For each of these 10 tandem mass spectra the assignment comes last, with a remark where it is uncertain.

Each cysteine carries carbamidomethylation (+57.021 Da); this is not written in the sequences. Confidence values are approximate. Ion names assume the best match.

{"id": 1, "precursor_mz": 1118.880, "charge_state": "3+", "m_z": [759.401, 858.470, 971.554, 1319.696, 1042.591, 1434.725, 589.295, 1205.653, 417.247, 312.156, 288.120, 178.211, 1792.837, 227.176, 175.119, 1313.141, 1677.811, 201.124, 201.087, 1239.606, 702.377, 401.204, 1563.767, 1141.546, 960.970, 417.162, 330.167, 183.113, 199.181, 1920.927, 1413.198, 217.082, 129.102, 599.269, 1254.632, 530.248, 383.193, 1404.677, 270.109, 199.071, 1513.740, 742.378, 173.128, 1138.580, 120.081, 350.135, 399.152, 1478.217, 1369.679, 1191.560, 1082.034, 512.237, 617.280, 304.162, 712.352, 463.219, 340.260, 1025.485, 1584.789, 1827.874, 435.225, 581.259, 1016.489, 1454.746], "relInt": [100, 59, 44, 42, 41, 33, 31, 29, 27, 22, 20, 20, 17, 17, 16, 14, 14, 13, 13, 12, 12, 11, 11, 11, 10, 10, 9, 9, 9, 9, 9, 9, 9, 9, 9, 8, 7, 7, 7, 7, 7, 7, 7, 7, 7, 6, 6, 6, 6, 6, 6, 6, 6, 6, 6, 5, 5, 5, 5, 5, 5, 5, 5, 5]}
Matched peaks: F immonium = 120.081 | a(2) = 173.128 | y(1) = 175.119 | b(2)-H2O = 183.113 | internal SE-H2O = 199.071 | internal IL-CO = 199.181 | internal EA = 201.087 | b(2) = 201.124 | internal SE = 217.082 | internal IL = 227.176 | internal SEA-H2O = 270.109 | internal SEA = 288.120 | y(2) = 304.162 | b(3)-H2O = 312.156 | b(3) = 330.167 | internal FSD = 350.135 | b(4)-H2O = 383.193 | b(4) = 401.204 | internal SEAE = 417.162 | y(3) = 417.247 | internal SLFS = 435.225 | internal LFSD = 463.219 | b(5)-H2O = 512.237 | b(5) = 530.248 | y(5) = 589.295 | b(6)-H2O = 599.269 | b(6) = 617.280 | y(6) = 702.377 | b(7)-H2O = 712.352 | y(7)-NH3 = 742.378 | y(7) = 759.401 | y(8) = 858.470 | y(9) = 971.554 | y(18)-H2O 2+ = 1016.489 | y(18) 2+ = 1025.485 | y(10) = 1042.591 | y(19) 2+ = 1082.034 | y(20) 2+ = 1138.580 | y(11) = 1205.653 | y(22) 2+ = 1239.606 | y(23) 2+ = 1313.141 | y(12) = 1319.696 | y(24) 2+ = 1369.679 | y(25)-NH3 2+ = 1404.677 | y(25) 2+ = 1413.198 | y(14) = 1563.767 | b(15) = 1677.811 | y(16) = 1792.837 | b(17) = 1920.927
Best candidate: LSEAESLFSDILEKDNEN(+0.98)NYALVGLGDIER, probability 0.90; else LSEAESLFSDILEKDNENN(+0.98)YALVGLGDIER, probability 0.05
Modified residues: deamidation on N18
Bond coverage: 25 of 29
Observed mass: 3353.618 Da

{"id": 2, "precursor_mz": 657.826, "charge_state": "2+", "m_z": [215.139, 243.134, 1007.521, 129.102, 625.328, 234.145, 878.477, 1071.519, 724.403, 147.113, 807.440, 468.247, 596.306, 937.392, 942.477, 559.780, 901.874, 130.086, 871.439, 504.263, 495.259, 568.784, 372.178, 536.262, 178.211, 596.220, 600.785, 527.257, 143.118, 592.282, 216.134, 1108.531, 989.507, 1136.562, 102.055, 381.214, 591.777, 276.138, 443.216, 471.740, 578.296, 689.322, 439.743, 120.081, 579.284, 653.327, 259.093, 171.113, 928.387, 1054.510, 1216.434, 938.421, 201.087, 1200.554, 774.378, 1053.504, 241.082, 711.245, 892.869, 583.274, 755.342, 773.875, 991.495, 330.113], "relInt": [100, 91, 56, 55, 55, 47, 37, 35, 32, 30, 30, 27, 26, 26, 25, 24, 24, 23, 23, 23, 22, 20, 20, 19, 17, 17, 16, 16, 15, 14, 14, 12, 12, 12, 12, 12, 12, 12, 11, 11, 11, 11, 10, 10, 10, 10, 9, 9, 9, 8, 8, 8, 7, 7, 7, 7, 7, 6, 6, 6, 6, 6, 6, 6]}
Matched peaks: E immonium = 102.055 | F immonium = 120.081 | y(1)-H2O = 129.102 | y(1)-NH3 = 130.086 | y(1) = 147.113 | internal EA = 201.087 | a(2) = 215.139 | y(2)-H2O = 216.134 | y(2) = 234.145 | internal EE-H2O = 241.082 | b(2) = 243.134 | internal EE = 259.093 | internal M(+15.99)K = 276.138 | b(3) = 372.178 | y(3) = 381.214 | y(8)-CH4SO 2+ = 439.743 | b(4) = 443.216 | y(4) = 468.247 | y(8) 2+ = 471.740 | y(9)-CH4SO 2+ = 504.263 | y(9)-H2O 2+ = 527.257 | y(9) 2+ = 536.262 | y(10)-CH4SO 2+ = 568.784 | y(5)-H2O = 578.296 | y(5)-NH3 = 579.284 | y(10)-H2O 2+ = 591.777 | y(10)-H2O 2+ isotope = 592.282 | y(5) = 596.306 | y(10) 2+ = 600.785 | precursor-CH4SO 2+ = 625.328 | y(6) = 724.403 | y(7)-CH4SO = 807.440 | y(7) = 871.439 | y(8)-CH4SO = 878.477 | y(8) = 942.477 | y(9)-CH4SO = 1007.521 | y(9)-H2O = 1053.504 | y(9)-H2O isotope = 1054.510 | y(9) = 1071.519 | y(10)-CH4SO = 1136.562 | y(10) = 1200.554
Best candidate: LEEAM(+15.99)KQSFSK with an M+1 precursor, probability 0.99
Modified residues: oxidation on M5
Bond coverage: 10 of 10
Observed mass: 1313.637 Da (M+1 peak)

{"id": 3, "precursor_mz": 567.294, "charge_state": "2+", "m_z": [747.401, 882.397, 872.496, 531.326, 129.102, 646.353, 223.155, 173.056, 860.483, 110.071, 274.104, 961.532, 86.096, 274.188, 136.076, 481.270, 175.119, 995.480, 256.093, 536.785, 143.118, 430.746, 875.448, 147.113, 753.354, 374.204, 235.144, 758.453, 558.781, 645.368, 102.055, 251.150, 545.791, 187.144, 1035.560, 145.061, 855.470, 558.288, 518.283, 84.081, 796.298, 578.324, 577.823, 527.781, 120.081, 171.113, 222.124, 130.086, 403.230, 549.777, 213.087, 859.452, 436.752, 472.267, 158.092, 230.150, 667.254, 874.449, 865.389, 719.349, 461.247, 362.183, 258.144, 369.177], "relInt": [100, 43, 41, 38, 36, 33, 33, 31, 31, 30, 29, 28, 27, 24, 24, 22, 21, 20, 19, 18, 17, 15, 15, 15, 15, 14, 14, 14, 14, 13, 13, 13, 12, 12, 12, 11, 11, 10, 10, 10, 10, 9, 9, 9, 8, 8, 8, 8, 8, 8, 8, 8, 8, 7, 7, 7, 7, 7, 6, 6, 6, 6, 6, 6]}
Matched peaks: K-NH3 immonium = 84.081 | L/I immonium = 86.096 | E immonium = 102.055 | y(1)-NH3 = 158.092 | y(1) = 175.119 | y(2) = 274.188 | y(6) 2+ = 374.204 | y(3) = 403.230 | y(7) 2+ = 430.746 | y(8)-H2O 2+ = 472.267 | y(8) 2+ = 481.270 | y(4) = 531.326 | precursor-NH3 2+ = 558.288 | precursor-NH3 2+ isotope = 558.781 | y(5) = 646.353 | y(6) = 747.401 | y(7) = 860.483 | y(8) = 961.532
Best candidate: (+42.01)-ETLTDKEVR with an M+1 precursor, probability 0.99
Modified residues: acetylation on the N-terminus
Bond coverage: 8 of 8
Observed mass: 1132.573 Da (M+1 peak)

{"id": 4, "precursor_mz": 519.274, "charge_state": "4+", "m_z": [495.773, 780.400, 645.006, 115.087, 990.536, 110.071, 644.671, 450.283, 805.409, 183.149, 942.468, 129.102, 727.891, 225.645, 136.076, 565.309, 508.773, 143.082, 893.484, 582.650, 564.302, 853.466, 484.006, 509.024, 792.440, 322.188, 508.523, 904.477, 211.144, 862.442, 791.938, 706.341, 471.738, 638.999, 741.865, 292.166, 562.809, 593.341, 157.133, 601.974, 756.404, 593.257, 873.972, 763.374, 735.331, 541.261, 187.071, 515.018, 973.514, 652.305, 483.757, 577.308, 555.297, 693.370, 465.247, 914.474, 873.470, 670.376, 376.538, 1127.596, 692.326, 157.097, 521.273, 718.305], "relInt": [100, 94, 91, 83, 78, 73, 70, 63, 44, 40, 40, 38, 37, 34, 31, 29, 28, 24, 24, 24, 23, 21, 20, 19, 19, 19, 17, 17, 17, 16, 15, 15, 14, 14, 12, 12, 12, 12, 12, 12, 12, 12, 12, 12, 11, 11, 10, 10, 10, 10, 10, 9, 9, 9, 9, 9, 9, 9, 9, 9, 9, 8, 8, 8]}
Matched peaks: H immonium = 110.071 | y(1)-H2O = 129.102 | Y immonium = 136.076 | internal PI-CO = 183.149 | internal GE = 187.071 | internal PI = 211.144 | y(3) 2+ = 225.645 | internal YK = 292.166 | y(9) 3+ = 376.538 | y(3) = 450.283 | internal DIVH = 465.247 | y(16) 4+ = 483.757 | y(16) 4+ isotope = 484.006 | y(8) 2+ = 495.773 | internal PISQD = 541.261 | y(9)-H2O 2+ = 555.297 | y(9) 2+ = 564.302 | y(4) = 565.309 | y(14) 3+ = 582.650 | y(16) 3+ = 644.671 | y(16) 3+ isotope = 645.006 | y(11) 2+ = 670.376 | y(5) = 693.370 | y(12) 2+ = 727.891 | y(6)-NH3 = 763.374 | y(6) = 780.400 | y(13) 2+ = 791.938 | y(13) 2+ isotope = 792.440 | y(14) 2+ = 873.470 | y(14) 2+ isotope = 873.972 | y(7) = 893.484 | y(8)-NH3 = 973.514 | y(8) = 990.536 | y(9) = 1127.596
Best candidate: (+42.01)-VGEYKDIVHPISQDFRK with an M+1 precursor, probability 0.99
Modified residues: acetylation on the N-terminus
Bond coverage: 12 of 16
Observed mass: 2073.067 Da (M+1 peak)

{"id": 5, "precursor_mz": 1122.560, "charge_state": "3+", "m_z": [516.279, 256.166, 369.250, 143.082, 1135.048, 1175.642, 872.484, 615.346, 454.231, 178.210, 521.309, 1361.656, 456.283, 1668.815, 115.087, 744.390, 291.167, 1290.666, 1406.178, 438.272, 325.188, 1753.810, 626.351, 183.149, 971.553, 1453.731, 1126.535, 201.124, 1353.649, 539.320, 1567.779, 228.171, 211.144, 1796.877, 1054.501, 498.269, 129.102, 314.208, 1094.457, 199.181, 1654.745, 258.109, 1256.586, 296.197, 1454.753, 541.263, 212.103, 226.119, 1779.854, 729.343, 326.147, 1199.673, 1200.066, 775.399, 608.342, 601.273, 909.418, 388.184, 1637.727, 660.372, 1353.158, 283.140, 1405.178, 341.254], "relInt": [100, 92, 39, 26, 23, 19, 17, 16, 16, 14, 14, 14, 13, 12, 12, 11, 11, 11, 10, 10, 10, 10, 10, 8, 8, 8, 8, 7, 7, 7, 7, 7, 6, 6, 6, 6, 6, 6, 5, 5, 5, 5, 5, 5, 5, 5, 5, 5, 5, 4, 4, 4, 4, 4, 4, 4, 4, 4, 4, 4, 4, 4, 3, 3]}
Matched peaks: none
Best candidate: no reliable match
Observed mass: 3364.658 Da

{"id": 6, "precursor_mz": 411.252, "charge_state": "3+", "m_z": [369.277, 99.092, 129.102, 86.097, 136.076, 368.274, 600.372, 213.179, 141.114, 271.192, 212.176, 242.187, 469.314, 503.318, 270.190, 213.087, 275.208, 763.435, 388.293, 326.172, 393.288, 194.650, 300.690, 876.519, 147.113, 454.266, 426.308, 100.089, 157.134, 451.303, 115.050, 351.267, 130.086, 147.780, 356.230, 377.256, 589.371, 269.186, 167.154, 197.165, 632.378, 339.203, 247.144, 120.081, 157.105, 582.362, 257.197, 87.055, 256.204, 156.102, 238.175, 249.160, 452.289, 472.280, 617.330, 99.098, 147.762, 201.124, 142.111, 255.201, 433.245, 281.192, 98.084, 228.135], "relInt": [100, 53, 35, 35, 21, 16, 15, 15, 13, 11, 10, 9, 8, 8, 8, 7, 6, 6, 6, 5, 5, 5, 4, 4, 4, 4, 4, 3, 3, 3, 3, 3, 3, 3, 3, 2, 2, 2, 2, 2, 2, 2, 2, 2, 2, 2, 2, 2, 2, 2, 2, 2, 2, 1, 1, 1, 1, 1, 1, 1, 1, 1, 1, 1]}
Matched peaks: L/I immonium = 86.097 | y(1)-H2O = 129.102 | y(1)-NH3 = 130.086 | Y immonium = 136.076 | y(1) = 147.113 | y(3) 2+ = 194.650 | y(2)-H2O = 257.197 | y(2) = 275.208 | y(5) 2+ = 300.690 | internal PDL = 326.172 | y(3) = 388.293 | internal PDLK = 454.266 | y(4) = 503.318 | y(5)-H2O = 582.362 | y(5) = 600.372 | y(6) = 763.435 | y(7) = 876.519
Best candidate: (+42.01)-ALKIYPDLKK with an M+1 precursor, probability 0.99
Modified residues: acetylation on the N-terminus
Bond coverage: 7 of 9
Observed mass: 1230.734 Da (M+1 peak)

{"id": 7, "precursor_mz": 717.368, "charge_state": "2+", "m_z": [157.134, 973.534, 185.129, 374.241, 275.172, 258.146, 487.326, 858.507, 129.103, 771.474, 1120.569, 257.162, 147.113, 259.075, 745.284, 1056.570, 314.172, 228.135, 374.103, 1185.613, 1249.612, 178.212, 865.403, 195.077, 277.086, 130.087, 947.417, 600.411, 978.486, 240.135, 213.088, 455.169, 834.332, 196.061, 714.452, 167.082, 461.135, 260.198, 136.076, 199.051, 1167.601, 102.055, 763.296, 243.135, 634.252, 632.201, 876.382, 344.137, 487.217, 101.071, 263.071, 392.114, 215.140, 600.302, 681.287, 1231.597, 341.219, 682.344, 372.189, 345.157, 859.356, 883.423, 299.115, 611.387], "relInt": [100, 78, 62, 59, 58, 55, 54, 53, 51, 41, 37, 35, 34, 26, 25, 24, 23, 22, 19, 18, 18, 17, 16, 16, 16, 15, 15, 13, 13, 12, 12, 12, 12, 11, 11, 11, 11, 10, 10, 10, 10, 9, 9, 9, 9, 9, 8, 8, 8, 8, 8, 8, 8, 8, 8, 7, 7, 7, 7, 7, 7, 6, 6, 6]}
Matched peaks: Q immonium = 101.071 | E immonium = 102.055 | y(1)-H2O = 129.103 | y(1)-NH3 = 130.087 | y(1) = 147.113 | a(2) = 157.134 | b(2) = 185.129 | internal LE-CO = 215.140 | internal NI = 228.135 | internal LE = 243.135 | y(2)-H2O = 257.162 | y(2)-NH3 = 258.146 | internal EM(+15.99)-H2O = 259.075 | internal M(+15.99)D = 263.071 | y(2) = 275.172 | internal EM(+15.99) = 277.086 | b(3) = 314.172 | internal NIL = 341.219 | internal SGNI = 372.189 | internal EM(+15.99)D-H2O = 374.103 | y(3) = 374.241 | internal EM(+15.99)D = 392.114 | y(4) = 487.326 | y(5) = 600.411 | y(6) = 714.452 | y(7) = 771.474 | b(8) = 834.332 | y(8) = 858.507 | b(9)-CH4SO = 883.423 | b(9) = 947.417 | y(9) = 973.534 | y(10)-CH4SO = 1056.570 | y(10) = 1120.569 | y(11)-CH4SO = 1185.613 | y(11)-H2O = 1231.597 | y(11) = 1249.612
Best candidate: ALEM(+15.99)DSGNILVQK, probability 0.99
Modified residues: oxidation on M4
Bond coverage: 11 of 12
Observed mass: 1432.721 Da

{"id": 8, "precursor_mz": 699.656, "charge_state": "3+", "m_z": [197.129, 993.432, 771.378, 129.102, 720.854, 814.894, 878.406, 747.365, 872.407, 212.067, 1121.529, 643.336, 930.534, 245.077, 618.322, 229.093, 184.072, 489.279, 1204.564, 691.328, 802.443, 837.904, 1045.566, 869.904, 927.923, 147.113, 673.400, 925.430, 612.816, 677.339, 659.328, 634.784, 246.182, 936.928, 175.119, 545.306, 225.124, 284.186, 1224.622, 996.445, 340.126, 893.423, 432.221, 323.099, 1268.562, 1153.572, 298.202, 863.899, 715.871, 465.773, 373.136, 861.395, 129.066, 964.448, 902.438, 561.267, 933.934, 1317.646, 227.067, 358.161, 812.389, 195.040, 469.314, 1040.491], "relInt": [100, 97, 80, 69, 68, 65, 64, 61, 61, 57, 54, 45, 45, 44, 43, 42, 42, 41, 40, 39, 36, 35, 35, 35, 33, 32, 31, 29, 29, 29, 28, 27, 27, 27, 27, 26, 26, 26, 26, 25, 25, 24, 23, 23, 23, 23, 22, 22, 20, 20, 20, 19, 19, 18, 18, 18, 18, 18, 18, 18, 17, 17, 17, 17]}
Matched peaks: y(1)-H2O = 129.102 | y(1) = 147.113 | b(2)-NH3 = 212.067 | b(2) = 229.093 | b(3)-NH3 = 340.126 | internal DEI = 358.161 | internal QDE = 373.136 | y(4) = 489.279 | y(9) 2+ = 561.267 | y(5) = 618.322 | y(10) 2+ = 634.784 | y(11)-CH4SO 2+ = 659.328 | y(11) 2+ = 691.328 | y(6) = 747.365 | y(13) 2+ = 812.389 | y(14)-CH4SO 2+ = 837.904 | y(14) 2+ = 869.904 | y(7) = 878.406 | y(15) 2+ = 933.934 | y(8) = 993.432 | y(9) = 1121.529 | y(10)-CH4SO = 1204.564 | y(10) = 1268.562 | y(11)-CH4SO = 1317.646
Best candidate: NNQDEILM(+15.99)KDMEEARDK with an M+2 precursor, probability 0.99
Modified residues: oxidation on M8
Bond coverage: 12 of 16
Observed mass: 2095.946 Da (M+2 peak)

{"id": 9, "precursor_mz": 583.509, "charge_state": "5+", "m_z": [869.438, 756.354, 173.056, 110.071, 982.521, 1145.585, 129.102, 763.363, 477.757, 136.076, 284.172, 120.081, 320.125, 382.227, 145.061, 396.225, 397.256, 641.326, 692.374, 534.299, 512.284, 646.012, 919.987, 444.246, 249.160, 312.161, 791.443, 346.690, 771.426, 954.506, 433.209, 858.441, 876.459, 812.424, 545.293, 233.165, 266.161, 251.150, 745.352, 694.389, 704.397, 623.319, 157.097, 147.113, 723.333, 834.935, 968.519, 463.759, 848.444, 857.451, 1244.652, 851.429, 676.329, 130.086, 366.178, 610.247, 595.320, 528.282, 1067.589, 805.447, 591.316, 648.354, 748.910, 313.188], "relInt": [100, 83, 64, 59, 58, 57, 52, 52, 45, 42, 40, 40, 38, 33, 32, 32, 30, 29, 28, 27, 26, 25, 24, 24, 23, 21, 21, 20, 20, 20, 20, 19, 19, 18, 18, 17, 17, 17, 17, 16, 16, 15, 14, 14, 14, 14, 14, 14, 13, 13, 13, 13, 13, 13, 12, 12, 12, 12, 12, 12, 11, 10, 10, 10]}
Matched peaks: H immonium = 110.071 | F immonium = 120.081 | y(1)-H2O = 129.102 | y(1)-NH3 = 130.086 | Y immonium = 136.076 | y(1) = 147.113 | internal LH = 251.150 | y(2)-H2O = 266.161 | y(2) = 284.172 | y(5)-H2O 2+ = 312.161 | internal PSK = 313.188 | internal EHV = 366.178 | y(3) = 397.256 | internal IKDS = 444.246 | y(4) = 512.284 | y(5)-H2O = 623.319 | y(5) = 641.326 | y(16) 3+ = 646.012 | b(12)-H2O 2+ = 692.374 | y(6) = 756.354 | y(13) 2+ = 812.424 | y(7)-H2O = 851.429 | y(7) = 869.438 | y(15) 2+ = 919.987 | y(16) 2+ = 968.519 | y(8) = 982.521 | y(9) = 1145.585 | y(10) = 1244.652
Best candidate: (+42.01)-EFIKDSLTPSKIEHVYILDEDLHK with an M+2 precursor, probability 0.99
Modified residues: acetylation on the N-terminus
Bond coverage: 13 of 23
Observed mass: 2912.509 Da (M+2 peak)

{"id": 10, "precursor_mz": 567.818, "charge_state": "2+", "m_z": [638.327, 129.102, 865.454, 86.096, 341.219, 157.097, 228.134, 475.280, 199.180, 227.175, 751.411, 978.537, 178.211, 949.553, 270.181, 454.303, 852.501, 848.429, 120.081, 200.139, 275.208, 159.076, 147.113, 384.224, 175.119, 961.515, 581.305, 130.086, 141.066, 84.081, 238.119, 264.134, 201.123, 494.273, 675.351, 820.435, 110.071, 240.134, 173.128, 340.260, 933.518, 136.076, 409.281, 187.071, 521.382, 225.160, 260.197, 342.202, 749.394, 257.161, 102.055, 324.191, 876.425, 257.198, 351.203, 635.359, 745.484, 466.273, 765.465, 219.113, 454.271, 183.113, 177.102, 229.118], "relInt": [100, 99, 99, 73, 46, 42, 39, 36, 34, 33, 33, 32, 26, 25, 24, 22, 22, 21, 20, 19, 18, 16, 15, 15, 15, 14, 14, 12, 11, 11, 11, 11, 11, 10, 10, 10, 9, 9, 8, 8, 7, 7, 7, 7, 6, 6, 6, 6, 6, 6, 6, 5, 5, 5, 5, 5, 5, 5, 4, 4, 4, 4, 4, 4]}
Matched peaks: L/I immonium = 86.096 | Y immonium = 136.076 | y(1) = 175.119 | y(2)-NH3 = 257.161 | internal INL = 341.219 | y(4) = 494.273 | y(5) = 581.305 | y(6) = 638.327 | y(7) = 751.411 | y(8)-NH3 = 848.429 | y(8) = 865.454 | y(9)-NH3 = 961.515 | y(9) = 978.537
Best candidate: (+42.01)-LINLGSGYVR with an M+1 precursor, probability 0.90
Modified residues: acetylation on the N-terminus
Bond coverage: 7 of 9
Observed mass: 1133.621 Da (M+1 peak)

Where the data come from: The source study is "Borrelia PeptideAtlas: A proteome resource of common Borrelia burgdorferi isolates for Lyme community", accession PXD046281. Species: Borreliella burgdorferi. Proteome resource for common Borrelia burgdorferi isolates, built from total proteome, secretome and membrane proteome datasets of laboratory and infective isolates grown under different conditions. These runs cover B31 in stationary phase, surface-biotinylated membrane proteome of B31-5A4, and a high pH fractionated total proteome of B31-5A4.